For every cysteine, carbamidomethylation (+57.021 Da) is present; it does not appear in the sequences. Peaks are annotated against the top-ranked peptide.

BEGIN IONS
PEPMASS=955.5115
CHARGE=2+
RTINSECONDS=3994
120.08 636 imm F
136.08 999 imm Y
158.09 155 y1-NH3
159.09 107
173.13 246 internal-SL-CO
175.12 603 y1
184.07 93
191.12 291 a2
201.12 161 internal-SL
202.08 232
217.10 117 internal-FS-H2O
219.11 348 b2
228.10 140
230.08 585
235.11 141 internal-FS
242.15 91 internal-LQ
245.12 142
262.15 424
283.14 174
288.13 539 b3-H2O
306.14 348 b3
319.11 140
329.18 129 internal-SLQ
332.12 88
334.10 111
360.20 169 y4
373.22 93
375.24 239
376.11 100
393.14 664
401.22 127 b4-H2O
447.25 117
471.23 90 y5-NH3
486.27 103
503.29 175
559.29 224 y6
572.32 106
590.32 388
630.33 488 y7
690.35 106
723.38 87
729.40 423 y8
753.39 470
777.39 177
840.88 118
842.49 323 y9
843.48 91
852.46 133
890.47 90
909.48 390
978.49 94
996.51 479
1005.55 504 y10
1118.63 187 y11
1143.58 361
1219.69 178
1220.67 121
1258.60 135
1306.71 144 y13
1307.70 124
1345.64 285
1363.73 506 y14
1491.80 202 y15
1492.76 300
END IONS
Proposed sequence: AFSLQGSTLYLVAAQGAGR
Assignment confidence: 99%
Formula: C85H136N24O26 | Precursor error: +1.4 ppm | Share of listed intensity explained: 51% | Measured neutral mass: 1909.008 Da | Order not fixed by the main ion series: A1-F2, S7-T8, A14-Q15, G16-G18

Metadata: Species listed for the study: Lodderomyces parapsilosis and Planoprotostelium fungivorum. Conditions of this sample: material: amoeba trophozoite cytoplasmic granules; medium: 2 mM phosphate buffer with Candida parapsilosis as food; extract: 2% acetic acid extract of membrane pellet, 10 kDa concentrated. The peptides come from proteins digested with trypsin. The mass spectrometer was Q Exactive HF.